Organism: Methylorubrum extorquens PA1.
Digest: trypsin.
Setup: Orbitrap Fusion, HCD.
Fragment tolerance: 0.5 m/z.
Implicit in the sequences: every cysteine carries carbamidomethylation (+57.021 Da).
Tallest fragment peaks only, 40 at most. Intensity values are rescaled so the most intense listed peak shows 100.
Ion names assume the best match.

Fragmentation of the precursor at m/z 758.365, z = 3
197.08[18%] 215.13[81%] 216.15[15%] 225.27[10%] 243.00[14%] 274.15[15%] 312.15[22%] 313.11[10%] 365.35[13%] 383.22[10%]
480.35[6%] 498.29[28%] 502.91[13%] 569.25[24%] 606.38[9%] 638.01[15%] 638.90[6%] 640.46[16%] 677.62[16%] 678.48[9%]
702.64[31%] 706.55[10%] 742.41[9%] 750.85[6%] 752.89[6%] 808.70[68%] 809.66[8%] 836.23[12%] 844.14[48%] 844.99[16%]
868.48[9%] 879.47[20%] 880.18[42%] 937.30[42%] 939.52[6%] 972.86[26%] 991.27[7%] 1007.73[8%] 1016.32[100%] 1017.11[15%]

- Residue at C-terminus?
  Arginine (R)

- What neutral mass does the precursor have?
  2272.073 Da, from (m/z − 1.00728) × 3.

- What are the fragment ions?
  {"y19++": 1016.32, "a2": 215.13, "y14++": 808.70, "y15++": 844.14, "y17++": 937.30, "y12++": 702.64, "b5-H2O": 498.29, "y18++": 972.86, "b6-H2O or b11-H2O++": 569.25, "b3-H2O": 312.15, "y16++": 879.47, "y19+++ or y6": 677.62, "y11++": 638.01, "b2": 243.00, "y9++": 502.91, "b4-H2O": 383.22, "b2-H2O": 225.27, "y5": 606.38}

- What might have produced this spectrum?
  {"ELSADAAVLERNPDDASTWGR": 0.99}

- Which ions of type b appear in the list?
  b2.

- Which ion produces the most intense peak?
  The signal at m/z 1016.32 is annotated y19++: the last 19 residues (SADAAVLERNPDDASTWGR), charge 2+.